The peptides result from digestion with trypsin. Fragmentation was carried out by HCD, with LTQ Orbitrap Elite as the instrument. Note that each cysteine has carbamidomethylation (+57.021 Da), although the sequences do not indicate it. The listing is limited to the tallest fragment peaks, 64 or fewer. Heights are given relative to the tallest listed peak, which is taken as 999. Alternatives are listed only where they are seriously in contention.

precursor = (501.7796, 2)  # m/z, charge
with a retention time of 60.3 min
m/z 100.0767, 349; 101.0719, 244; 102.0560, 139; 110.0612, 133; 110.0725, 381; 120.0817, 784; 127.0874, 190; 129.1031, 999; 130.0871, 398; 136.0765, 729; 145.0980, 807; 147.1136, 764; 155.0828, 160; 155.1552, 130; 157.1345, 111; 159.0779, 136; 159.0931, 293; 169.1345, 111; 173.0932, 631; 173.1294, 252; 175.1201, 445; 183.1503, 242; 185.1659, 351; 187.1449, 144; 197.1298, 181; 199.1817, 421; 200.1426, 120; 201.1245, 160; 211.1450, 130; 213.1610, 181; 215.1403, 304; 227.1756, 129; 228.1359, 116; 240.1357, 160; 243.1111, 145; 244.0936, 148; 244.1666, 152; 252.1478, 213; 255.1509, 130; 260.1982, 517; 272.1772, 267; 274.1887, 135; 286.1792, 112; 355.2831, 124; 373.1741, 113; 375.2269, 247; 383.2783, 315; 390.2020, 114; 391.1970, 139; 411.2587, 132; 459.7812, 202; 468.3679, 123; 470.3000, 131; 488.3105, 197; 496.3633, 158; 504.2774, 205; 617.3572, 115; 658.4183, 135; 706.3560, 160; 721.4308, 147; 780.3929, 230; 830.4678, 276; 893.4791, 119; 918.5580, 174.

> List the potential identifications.
ATGDAVLDLK (almost certain)

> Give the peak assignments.
y1-18 at 129.10, a2 at 145.10, y1 at 147.11, b2 at 173.09, y2 at 260.20, y1-17 at 130.09, y8 at 830.47, y3 at 375.23, y4 at 488.31, b2-18 at 155.08, internal-GDA at 244.09, y6 at 658.42, y4-18 at 470.30

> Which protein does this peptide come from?
isoleucine--tRNA ligase (CAALFM_CR03400WA, A0A1D8PSG5), residues 506 to 515.

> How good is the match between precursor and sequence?
theoretical_mz=501.7769; error=+5.3 ppm.

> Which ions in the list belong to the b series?
b2.

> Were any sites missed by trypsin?
There are none.